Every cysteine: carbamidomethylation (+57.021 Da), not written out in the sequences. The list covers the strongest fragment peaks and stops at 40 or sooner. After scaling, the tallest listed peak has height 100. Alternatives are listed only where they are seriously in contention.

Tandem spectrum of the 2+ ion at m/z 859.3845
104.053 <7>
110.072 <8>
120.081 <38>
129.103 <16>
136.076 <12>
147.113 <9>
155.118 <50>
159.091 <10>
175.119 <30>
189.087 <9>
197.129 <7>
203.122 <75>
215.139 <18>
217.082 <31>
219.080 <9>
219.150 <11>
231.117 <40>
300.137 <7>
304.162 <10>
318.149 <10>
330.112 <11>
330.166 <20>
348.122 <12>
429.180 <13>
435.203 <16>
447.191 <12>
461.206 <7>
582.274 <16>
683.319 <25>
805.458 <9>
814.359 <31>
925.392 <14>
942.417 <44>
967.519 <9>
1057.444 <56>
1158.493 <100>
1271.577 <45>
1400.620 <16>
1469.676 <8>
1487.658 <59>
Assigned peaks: y1 +R (175.12); y2 +E (304.16); y3 +M (435.20); y4 +F (582.27); y5 +T (683.32); y6 +M (814.36); y7 +Q (942.42); y8 +D (1057.44); y9 +T (1158.49); y10 +L (1271.58); y11 +E (1400.62); y12 +S (1487.66); b2 +VM (231.12); b3 +S (318.15); b4 +E (447.19); y7-NH3 (925.39); b3-H2O (300.14); b4-H2O (429.18); a2 (203.12); internal SE-CO (189.09); internal LT-H2O (197.13); internal LT (215.14); internal SE (217.08); internal MS (219.08); internal MSE-H2O (330.11); internal SEL (330.17); internal MSE (348.12); internal MSEL (461.21); imm. M (104.05); imm. F (120.08)
Candidate: VMSELTDQMTFMER [99%]
Mods: none
Share of listed intensity explained: 85%
From protein: UDP-glucuronosyltransferase 2B7 (UGT2B7, P16662)
Location: 197-210
Species: Homo sapiens
Order not fixed by the main ion series: V1-M2

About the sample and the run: In terms of species, the sample is from Homo sapiens. Experimental condition: material: liver tissue; method: LC-MS/MS, Q Exactive HF. For these spectra the fragmentation method was HCD.